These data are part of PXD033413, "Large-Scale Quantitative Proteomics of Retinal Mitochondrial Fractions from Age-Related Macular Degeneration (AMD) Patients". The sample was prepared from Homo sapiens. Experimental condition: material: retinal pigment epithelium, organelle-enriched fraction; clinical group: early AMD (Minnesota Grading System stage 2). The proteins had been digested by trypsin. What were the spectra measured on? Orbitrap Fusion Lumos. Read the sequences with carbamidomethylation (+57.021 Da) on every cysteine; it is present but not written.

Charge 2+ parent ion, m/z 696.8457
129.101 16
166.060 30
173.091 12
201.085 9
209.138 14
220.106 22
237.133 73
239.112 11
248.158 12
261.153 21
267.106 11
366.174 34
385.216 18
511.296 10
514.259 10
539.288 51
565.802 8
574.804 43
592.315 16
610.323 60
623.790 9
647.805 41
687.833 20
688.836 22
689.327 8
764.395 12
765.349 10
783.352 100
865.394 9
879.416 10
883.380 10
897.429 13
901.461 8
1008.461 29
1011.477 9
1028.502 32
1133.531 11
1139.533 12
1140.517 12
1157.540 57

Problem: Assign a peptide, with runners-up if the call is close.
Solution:
#1 EDIRPGDPQHTK (prob. 99%)

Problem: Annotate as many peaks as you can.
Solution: 129.10 is y1-H2O, 248.16 is y2, 385.22 is y3, 514.26 is b4, 565.80 is y10-H2O 2+, 574.80 is y10 2+, 592.32 is y5-H2O, 610.32 is y5, 623.79 is b11 2+, 687.83 is p-H2O 2+, 765.35 is b7-H2O, 783.35 is b7, 879.42 is y8, 1008.46 is b9

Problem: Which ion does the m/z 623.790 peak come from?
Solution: m/z 623.790: b11 2+, the first 11 residues (EDIRPGDPQHT), charge 2+.